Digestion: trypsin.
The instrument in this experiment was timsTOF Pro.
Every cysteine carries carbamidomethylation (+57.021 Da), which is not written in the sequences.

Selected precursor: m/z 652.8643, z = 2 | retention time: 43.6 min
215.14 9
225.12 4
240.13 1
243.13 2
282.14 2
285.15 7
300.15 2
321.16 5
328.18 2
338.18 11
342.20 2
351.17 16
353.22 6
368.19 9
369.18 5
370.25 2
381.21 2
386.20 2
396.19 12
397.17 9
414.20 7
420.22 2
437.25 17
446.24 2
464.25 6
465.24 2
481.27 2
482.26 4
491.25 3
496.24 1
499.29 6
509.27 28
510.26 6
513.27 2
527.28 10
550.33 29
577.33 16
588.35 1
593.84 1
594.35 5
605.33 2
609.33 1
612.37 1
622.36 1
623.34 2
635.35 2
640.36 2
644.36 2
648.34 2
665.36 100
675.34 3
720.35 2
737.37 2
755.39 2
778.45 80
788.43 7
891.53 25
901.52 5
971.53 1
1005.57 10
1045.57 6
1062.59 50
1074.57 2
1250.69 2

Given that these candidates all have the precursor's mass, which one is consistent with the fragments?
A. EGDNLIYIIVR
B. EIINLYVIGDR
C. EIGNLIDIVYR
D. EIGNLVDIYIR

EIGNLIDIVYR, choice C.

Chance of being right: 0.99
Assigned peaks: {"665.36": "y5", "778.45": "y6", "1062.59": "y9", "550.33": "y4", "509.27": "b5-H2O", "891.53": "y7", "437.25": "y3", "396.19": "b4-H2O", "338.18": "y2", "527.28": "b5", "1005.57": "y8", "215.14": "a2", "397.17": "b4-NH3", "285.15": "int(IGN)", "414.20": "b4", "499.29": "a5", "510.26": "b5-NH3", "1045.57": "y9-NH3", "321.16": "y2-NH3", "225.12": "b2-H2O", "491.25": "int(DIVY)", "386.20": "a4", "648.34": "y5-NH3", "243.13": "b2", "282.14": "b3-H2O", "755.39": "b7", "420.22": "y3-NH3", "342.20": "int(LID)", "644.36": "parent-NH3++", "640.36": "b6", "623.34": "b6-NH3", "381.21": "y6-NH3++", "300.15": "b3", "612.37": "a6", "622.36": "b6-H2O", "588.35": "y10++"}